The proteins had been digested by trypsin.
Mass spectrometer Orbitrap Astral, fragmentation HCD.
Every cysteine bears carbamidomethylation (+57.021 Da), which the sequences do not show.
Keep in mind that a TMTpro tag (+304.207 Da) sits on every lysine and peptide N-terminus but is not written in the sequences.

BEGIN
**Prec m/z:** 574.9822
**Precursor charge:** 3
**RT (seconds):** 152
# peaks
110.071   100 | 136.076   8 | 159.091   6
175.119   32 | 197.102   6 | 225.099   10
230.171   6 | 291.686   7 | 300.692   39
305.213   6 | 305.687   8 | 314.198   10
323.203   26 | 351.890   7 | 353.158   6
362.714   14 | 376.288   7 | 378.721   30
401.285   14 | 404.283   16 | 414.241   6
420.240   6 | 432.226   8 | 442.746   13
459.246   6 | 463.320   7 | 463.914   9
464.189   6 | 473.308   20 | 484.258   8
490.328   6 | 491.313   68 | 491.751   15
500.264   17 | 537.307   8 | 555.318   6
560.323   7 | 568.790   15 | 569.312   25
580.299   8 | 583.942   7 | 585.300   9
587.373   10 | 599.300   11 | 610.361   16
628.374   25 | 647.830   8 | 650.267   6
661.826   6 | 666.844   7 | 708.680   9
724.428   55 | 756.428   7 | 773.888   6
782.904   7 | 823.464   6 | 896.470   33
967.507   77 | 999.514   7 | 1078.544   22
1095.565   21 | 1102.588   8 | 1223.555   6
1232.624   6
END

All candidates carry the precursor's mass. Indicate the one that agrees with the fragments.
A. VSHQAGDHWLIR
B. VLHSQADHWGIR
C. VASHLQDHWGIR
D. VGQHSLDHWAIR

The answer is A. Matched b and y ions stand at 21 for A, 3 for B, 2 for C and 2 for D.

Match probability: 99%
Matched peaks: immonium H at 110.071 | immonium W at 159.091 | y1 at 175.119 | int. SH-28 at 197.102 | int. SH at 225.099 | whole tag at 305.213 | b3-18^2+ at 305.687 | int. SHQ at 353.158 | y5^2+ at 362.714 | a1 at 376.288 | b4^2+ at 378.721 | y3 at 401.285 | b1 at 404.283 | b5^2+ at 414.241 | b6^2+ at 442.746 | a2 at 463.320 | b2-18 at 473.308 | y8^2+ at 484.258 | b2 at 491.313 | b7-17^2+ at 491.751 | b7^2+ at 500.264 | b8^2+ at 568.790 | precursor-17^3+ at 569.312 | y4 at 587.373 | b3-18 at 610.361 | b3 at 628.374 | b9^2+ at 661.826 | y5 at 724.428 | b4 at 756.428 | y7 at 896.470 | y8 at 967.507 | b7 at 999.514 | y9-17 at 1078.544 | y9 at 1095.565 | y10 at 1232.624